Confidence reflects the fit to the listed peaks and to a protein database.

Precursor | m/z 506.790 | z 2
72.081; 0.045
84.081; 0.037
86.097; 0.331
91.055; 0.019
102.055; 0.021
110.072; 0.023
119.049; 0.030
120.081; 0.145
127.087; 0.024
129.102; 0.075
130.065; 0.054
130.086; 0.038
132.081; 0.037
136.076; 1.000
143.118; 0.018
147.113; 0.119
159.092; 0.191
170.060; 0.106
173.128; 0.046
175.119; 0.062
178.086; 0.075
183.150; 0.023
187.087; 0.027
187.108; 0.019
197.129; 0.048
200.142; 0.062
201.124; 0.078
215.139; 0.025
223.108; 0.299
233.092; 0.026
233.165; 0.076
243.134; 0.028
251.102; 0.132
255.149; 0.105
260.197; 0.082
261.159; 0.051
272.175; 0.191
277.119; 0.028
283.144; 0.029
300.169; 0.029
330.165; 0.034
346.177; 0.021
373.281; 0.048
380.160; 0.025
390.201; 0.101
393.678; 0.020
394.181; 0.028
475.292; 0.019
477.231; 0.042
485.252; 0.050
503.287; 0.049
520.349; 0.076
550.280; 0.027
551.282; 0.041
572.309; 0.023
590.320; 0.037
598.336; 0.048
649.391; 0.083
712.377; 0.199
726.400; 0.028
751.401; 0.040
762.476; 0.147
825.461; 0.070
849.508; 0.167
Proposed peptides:
1. YSLEFLIK (firm, 99%)
Modifications: none
Monoisotopic mass: 1011.5641 Da
Cleavages seen: 7 of 7
Species: Psylliodes chrysocephalus
Order not shown by the fragments: none
Ion assignments:
72.081; 0.045 n/a
84.081; 0.037 immonium K-NH3
86.097; 0.331 immonium L/I
91.055; 0.019 n/a
102.055; 0.021 immonium E
110.072; 0.023 n/a
119.049; 0.030 n/a
120.081; 0.145 immonium F
127.087; 0.024 n/a
129.102; 0.075 y1-H2O+
130.065; 0.054 n/a
130.086; 0.038 y1-NH3+
132.081; 0.037 n/a
136.076; 1.000 immonium Y
143.118; 0.018 n/a
147.113; 0.119 y1+
159.092; 0.191 n/a
170.060; 0.106 n/a
173.128; 0.046 int. SL-CO
175.119; 0.062 n/a
178.086; 0.075 n/a
183.150; 0.023 n/a
187.087; 0.027 n/a
187.108; 0.019 n/a
197.129; 0.048 n/a
200.142; 0.062 n/a
201.124; 0.078 int. SL
215.139; 0.025 int. LE-CO
223.108; 0.299 a2+
233.092; 0.026 b2-H2O+
233.165; 0.076 int. FL-CO
243.134; 0.028 int. LE
251.102; 0.132 b2+
255.149; 0.105 n/a
260.197; 0.082 y2+
261.159; 0.051 int. FL
272.175; 0.191 n/a
277.119; 0.028 int. EF
283.144; 0.029 n/a
300.169; 0.029 n/a
330.165; 0.034 int. SLE
346.177; 0.021 b3-H2O+
373.281; 0.048 y3+
380.160; 0.025 n/a
390.201; 0.101 int. LEF
393.678; 0.020 n/a
394.181; 0.028 n/a
475.292; 0.019 n/a
477.231; 0.042 int. SLEF
485.252; 0.050 n/a
503.287; 0.049 int. LEFL
520.349; 0.076 y4+
550.280; 0.027 n/a
551.282; 0.041 n/a
572.309; 0.023 n/a
590.320; 0.037 n/a
598.336; 0.048 n/a
649.391; 0.083 y5+
712.377; 0.199 n/a
726.400; 0.028 n/a
751.401; 0.040 n/a
762.476; 0.147 y6+
825.461; 0.070 n/a
849.508; 0.167 y7+

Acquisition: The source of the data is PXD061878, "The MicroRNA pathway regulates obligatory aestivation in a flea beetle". Sample: Psylliodes chrysocephalus. Experimental condition: material: whole body, adult females (pool of 4). Protease used: trypsin. Which instrument and fragmentation? Q Exactive and HCD.